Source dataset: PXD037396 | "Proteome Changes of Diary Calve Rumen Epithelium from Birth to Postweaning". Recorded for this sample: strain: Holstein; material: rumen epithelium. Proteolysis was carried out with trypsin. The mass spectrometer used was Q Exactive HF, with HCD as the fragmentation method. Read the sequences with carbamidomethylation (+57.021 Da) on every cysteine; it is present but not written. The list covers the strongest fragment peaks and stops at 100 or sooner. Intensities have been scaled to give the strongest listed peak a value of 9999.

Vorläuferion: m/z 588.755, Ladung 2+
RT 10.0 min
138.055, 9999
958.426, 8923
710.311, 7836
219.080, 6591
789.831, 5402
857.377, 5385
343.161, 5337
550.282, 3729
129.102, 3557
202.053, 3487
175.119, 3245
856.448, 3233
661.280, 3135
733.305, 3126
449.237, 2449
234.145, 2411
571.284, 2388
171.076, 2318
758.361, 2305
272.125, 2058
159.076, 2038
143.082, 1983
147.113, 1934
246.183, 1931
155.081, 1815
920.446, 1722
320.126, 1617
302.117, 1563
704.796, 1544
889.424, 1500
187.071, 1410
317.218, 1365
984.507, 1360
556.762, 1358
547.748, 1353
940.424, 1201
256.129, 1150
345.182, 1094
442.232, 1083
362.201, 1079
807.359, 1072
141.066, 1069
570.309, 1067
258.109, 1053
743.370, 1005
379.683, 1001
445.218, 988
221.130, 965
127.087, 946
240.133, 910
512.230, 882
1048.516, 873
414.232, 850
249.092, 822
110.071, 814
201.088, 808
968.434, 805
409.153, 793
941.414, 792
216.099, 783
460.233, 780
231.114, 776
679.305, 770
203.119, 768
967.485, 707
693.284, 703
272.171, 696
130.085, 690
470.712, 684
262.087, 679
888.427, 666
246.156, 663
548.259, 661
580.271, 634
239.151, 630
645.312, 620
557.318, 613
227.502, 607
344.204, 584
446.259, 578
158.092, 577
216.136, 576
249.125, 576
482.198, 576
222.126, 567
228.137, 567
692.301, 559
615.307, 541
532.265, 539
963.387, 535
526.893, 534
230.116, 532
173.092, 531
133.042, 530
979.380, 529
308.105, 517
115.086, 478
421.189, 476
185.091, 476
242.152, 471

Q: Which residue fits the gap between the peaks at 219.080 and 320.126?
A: The match is threonine (T): gap 101.046, residue mass 101.048.

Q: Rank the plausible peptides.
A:
1) AM(+15.99)TFCTSQSK	0.99

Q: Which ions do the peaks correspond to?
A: 129.102 is y1-18 | 130.085 is y1-17 | 133.042 is immonium C(cam) | 147.113 is y1 | 155.081 is b2-64 | 216.136 is y2-18 | 219.080 is b2 | 234.145 is y2 | 256.129 is b3-64 | 302.117 is b3-18 | 320.126 is b3 | 345.182 is y3-17 | 362.201 is y3 | 409.153 is int. TFC | 449.237 is y4 | 470.712 is y8-18^2 | 532.265 is y5-18 | 550.282 is y5 | 692.301 is y6-18 | 693.284 is y6-17 | 710.311 is y6 | 857.377 is y7 | 940.424 is y8-18 | 941.414 is y8-17 | 958.426 is y8

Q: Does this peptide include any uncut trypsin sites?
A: No.

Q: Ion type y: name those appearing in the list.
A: y1, y2, y3, y4, y5, y6, y7 and y8.

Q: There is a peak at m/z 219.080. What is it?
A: The peak at m/z 219.080 comes from b2, that is, the first 2 residues (AM), charge 1+.

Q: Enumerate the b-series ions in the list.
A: b2 and b3.